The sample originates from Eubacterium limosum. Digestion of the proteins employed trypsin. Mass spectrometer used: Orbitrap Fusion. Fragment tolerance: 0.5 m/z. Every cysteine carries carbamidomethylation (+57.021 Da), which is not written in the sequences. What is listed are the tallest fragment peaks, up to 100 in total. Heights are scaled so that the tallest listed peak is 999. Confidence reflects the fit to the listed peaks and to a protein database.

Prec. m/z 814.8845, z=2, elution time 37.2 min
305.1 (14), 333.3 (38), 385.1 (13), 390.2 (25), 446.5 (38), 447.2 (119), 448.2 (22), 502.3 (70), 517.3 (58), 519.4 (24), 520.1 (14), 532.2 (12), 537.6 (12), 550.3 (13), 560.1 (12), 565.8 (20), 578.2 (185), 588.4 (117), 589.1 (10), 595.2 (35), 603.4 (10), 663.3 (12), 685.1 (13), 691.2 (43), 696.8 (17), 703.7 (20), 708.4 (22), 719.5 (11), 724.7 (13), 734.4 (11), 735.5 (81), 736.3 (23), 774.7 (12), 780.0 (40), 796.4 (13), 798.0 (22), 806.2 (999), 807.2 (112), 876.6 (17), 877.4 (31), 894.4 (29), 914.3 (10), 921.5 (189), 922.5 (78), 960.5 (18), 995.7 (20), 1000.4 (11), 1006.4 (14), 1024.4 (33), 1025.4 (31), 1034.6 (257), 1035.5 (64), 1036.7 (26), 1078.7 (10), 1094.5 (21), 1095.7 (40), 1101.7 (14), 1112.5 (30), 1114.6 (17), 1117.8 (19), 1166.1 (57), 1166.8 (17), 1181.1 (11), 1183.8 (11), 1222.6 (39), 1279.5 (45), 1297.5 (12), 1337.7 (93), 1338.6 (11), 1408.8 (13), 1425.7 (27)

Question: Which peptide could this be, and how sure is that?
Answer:
1. QYDGMLDAFAALEGK (99%)

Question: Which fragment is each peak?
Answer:
806.2 precursor-H2O(2+)
1034.6 y10
921.5 y9
578.2 b5-NH3
447.2 b4-NH3
588.4 y6
1337.7 y13
735.5 y7
922.5 y9 iso1
1035.5 y10 iso1
517.3 y5
1279.5 b12-NH3
691.2 b6-NH3
1222.6 y12
333.3 y3
595.2 b5
877.4 b8-NH3
1112.5 b10
894.4 b8
1425.7 b13
390.2 b3-NH3
736.3 y7 iso1
708.4 b6
448.2 b4-NH3 iso1
1094.5 b10-H2O
1338.6 y13 iso1

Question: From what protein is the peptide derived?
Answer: Amino acid ABC transporter substrate-binding protein (B2M23_15630, A0AAC9W486), residues 178 to 192 (shared; other genes: 2).